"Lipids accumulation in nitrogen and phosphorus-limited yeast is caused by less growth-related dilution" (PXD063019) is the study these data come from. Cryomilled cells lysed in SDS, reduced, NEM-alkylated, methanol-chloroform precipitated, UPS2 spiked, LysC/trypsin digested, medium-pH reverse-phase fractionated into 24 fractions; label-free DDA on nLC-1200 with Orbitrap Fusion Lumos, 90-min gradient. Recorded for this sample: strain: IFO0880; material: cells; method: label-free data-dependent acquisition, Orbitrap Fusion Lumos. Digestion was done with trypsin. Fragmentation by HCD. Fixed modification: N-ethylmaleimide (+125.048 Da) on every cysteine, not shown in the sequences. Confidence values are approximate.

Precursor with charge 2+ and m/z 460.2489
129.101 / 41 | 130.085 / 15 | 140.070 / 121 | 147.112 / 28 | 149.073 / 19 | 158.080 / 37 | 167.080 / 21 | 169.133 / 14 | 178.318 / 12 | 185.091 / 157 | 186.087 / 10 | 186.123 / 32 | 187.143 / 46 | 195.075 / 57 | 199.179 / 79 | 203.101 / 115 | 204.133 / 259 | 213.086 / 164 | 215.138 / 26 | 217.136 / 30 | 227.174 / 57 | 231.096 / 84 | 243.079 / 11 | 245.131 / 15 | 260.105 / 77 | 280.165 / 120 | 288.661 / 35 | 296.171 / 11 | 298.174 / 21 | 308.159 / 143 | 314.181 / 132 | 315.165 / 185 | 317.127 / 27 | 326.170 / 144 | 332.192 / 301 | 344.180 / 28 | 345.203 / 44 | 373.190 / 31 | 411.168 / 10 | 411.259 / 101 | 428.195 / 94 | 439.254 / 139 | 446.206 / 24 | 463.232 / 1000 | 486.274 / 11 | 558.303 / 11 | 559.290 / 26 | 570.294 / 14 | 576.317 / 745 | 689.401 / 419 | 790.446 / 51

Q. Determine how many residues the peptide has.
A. 8 residues in total.

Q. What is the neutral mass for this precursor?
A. 918.483 Da, obtained as 2 × (m/z − 1.00728).

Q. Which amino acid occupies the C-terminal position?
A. K (lysine).

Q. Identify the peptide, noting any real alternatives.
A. ETLLMQGK
P(correct): 99%

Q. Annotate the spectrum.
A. 129.101: y1-H2O; 130.085: y1-NH3; 147.112: y1; 186.087: QG internal; 186.123: y2-H2O; 187.143: TL-CO internal; 199.179: LL-CO internal; 203.101: a2; 204.133: y2; 213.086: b2-H2O; 215.138: TL internal; 217.136: LM-CO internal; 227.174: LL internal; 231.096: b2; 245.131: LM internal; 260.105: MQ internal; 288.661: y5(2+); 314.181: y3-H2O; 315.165: y3-NH3; 317.127: MQG internal; 326.170: b3-H2O; 332.192: y3; 344.180: b3; 345.203: y6(2+); 373.190: LMQ internal; 439.254: b4-H2O; 446.206: y4-NH3; 463.232: y4; 486.274: LLMQ internal; 559.290: y5-NH3; 570.294: b5-H2O; 576.317: y5; 689.401: y6; 790.446: y7

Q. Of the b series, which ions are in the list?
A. b2 and b3.

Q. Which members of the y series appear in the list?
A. y1, y2, y3, y4, y5, y6 and y7.

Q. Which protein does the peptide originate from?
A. 60S ribosomal protein l32 (Rt10032_c19g6132, A0A511KQC5, Rhodotorula toruloides), residues 82 to 89; it is shared, with other genes numbering 1.